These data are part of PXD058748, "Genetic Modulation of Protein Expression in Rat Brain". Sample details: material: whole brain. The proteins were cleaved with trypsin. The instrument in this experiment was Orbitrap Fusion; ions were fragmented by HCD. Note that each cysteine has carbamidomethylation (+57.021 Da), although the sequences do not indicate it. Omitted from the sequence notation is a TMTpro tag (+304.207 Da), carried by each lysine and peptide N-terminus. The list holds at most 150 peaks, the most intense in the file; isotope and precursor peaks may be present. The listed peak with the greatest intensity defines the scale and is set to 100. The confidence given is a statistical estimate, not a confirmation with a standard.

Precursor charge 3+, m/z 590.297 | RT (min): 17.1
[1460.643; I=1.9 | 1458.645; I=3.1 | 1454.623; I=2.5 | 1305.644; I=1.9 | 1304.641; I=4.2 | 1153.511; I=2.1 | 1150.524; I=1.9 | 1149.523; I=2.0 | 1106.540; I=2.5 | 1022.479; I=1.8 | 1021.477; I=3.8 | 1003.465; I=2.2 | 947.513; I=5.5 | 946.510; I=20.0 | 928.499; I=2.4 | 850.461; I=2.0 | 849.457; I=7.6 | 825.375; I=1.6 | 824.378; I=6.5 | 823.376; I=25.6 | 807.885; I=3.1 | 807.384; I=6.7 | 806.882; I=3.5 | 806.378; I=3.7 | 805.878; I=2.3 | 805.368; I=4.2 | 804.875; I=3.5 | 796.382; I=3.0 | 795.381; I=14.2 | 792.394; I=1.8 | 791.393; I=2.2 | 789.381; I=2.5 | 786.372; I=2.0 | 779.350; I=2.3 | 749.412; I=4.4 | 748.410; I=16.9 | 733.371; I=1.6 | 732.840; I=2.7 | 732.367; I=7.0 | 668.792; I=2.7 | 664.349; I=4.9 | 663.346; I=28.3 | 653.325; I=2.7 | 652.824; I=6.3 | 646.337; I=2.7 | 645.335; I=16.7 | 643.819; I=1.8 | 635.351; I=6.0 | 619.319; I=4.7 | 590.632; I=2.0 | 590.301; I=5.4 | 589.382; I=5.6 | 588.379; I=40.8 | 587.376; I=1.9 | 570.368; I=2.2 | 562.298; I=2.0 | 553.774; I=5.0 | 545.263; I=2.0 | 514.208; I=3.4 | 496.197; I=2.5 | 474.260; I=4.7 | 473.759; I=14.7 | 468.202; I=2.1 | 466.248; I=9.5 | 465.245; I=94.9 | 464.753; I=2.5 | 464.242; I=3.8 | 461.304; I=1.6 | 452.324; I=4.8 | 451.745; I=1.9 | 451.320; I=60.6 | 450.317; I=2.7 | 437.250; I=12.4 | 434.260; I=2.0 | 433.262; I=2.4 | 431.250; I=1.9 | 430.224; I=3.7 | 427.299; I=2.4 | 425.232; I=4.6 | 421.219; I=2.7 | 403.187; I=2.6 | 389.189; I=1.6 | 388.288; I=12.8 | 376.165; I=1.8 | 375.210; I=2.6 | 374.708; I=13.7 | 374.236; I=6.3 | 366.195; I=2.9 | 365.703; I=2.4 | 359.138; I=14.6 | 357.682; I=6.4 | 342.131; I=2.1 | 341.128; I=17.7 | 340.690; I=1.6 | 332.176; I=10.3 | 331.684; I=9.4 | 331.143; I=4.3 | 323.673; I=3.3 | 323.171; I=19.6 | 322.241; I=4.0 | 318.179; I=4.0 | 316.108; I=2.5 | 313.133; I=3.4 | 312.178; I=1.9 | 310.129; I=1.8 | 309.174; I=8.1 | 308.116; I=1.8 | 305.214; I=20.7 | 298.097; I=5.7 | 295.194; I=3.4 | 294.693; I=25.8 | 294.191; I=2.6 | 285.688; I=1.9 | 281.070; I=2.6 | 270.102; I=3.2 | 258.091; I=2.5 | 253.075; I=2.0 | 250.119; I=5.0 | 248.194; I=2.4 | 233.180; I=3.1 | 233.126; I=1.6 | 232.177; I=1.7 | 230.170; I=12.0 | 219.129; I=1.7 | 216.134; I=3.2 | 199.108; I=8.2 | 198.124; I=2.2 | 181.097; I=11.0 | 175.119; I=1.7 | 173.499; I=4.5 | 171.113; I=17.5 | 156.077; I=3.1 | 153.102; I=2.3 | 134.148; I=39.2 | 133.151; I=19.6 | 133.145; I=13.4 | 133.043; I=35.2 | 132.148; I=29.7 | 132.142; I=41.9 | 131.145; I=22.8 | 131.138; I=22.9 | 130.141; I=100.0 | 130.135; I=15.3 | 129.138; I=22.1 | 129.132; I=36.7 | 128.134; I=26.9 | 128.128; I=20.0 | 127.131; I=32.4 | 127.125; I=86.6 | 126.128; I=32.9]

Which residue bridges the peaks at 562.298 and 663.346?
Gap of 101.048 observed, consistent with residue mass 101.048 for threonine (T).

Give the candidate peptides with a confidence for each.
CPTCPTCHK
Certainty: 99%
Also possible: none

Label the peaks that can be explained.
reporter = 130.14; b1 = 465.25; reporter = 127.13; y1 = 451.32; reporter = 132.14; y2 = 588.38; reporter = 134.15; reporter = 129.13; imm C(cam) = 133.04; reporter = 126.13; reporter = 127.13; reporter = 132.15; b3 = 663.35; reporter = 128.13; y2++ = 294.69; b4 = 823.38; reporter = 131.14; reporter = 131.15; reporter = 129.14; whole tag = 305.21; reporter = 128.13; y5 = 946.51; reporter = 133.15; int. PTC-H2O = 341.13; int. PT-CO = 171.11; y3 = 748.41; b3-H2O = 645.34; reporter = 130.14; y5++ = 473.76; int. PTC = 359.14; a4 = 795.38; y3++ = 374.71; reporter = 133.15; a1 = 437.25; int. PT-H2O = 181.10; b1 iso1 = 466.25; int. PT = 199.11; y4 = 849.46; b4 iso1 = 824.38; y8++ = 652.82; a3 = 635.35; int. CH = 298.10; y2 iso1 = 589.38; y5 iso1 = 947.51; prec+++ = 590.30; y6++ = 553.77; b3 iso1 = 664.35; y1 iso1 = 452.32; y5++ iso1 = 474.26; y4++ = 425.23; y3 iso1 = 749.41; y8 = 1304.64; b4-H2O = 805.37; b6 = 1021.48; b4-H2O iso1 = 806.38; y2++ iso1 = 295.19; int. CH-CO = 270.10; a4 iso1 = 796.38; y3-NH3++ = 366.20; b3-H2O iso1 = 646.34; y8++ iso1 = 653.33; y3++ iso1 = 375.21; y5-H2O++ = 464.75; y6 = 1106.54; int. CP = 258.09; int. PTCH = 496.20; y5-H2O = 928.50; y2-H2O = 570.37; b6-H2O = 1003.47; int. PTC-H2O iso1 = 342.13; y6-NH3++ = 545.26; y4 iso1 = 850.46; b2 = 562.30; prec+++ iso1 = 590.63; y8 iso1 = 1305.64; y8-H2O++ = 643.82; b6 iso1 = 1022.48; b4 iso2 = 825.38